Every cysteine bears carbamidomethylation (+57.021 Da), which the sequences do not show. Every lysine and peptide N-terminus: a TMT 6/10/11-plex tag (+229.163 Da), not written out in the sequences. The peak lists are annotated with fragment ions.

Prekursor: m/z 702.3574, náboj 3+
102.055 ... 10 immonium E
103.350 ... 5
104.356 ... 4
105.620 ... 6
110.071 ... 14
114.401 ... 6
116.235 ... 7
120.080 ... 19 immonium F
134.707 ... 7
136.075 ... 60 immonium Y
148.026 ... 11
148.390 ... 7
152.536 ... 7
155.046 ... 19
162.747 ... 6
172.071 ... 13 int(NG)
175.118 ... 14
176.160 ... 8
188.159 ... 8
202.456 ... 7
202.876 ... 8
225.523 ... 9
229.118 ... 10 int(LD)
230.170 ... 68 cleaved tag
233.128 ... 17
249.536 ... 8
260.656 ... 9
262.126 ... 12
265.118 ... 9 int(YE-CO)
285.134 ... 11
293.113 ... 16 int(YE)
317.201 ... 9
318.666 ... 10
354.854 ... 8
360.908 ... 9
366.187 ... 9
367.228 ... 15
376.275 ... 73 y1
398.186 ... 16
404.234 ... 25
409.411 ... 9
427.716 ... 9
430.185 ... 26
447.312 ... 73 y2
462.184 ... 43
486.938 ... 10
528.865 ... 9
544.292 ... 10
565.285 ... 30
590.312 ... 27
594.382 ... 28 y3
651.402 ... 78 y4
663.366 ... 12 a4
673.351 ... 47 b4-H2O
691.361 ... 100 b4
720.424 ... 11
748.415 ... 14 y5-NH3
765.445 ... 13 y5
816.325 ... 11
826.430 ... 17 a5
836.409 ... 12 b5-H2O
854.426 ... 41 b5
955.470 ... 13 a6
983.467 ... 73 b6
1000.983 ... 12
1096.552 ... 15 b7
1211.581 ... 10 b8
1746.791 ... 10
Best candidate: TSW[Oxidation]AYELDENGFAK
Estimated probability: 70%
Observed mass: 2104.050 Da

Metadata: For digestion, trypsin was used. Note that the instrument was Orbitrap Fusion Lumos.